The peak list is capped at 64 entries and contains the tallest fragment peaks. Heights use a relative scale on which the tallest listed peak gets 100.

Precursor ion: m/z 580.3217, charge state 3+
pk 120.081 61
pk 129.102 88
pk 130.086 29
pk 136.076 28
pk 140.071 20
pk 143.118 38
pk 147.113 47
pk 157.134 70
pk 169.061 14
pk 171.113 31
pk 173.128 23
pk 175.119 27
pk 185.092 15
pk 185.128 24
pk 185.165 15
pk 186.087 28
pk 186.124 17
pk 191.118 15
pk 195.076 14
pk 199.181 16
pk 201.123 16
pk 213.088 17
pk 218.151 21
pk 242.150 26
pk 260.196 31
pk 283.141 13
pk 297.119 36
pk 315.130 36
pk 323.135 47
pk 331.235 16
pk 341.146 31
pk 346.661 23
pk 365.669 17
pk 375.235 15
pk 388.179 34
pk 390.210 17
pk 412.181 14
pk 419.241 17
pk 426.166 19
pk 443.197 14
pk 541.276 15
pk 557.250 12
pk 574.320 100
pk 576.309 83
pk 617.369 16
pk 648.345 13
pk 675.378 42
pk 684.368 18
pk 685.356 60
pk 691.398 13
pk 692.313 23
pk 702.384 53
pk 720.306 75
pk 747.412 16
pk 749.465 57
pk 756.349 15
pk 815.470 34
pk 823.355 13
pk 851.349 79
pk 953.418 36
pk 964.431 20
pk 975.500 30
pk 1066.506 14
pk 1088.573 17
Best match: ETQFALDGKPAHIIAK
How sure: 90%
Monoisotopic mass: 1737.9414 Da | Error: +1.1 ppm | Share of listed intensity explained: 27% | Observed mass: 1737.943 Da | Stretches of unproven order: E1-F4, A5-K9, P10-I13
Fragment assignments: 574.320 (parent-18(3+)); 129.102 (y1-18); 120.081 (immonium F); 749.465 (y7); 147.113 (y1); 341.146 (b3-18); 130.086 (y1-17); 218.151 (y2); 213.088 (b2-18); 419.241 (int. PAHI); 201.123 (y2-17); 331.235 (y3); 617.369 (y12(2+)); 375.235 (y7(2+))

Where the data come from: Cleavage enzyme: trypsin. Acquisition instrument: Q Exactive.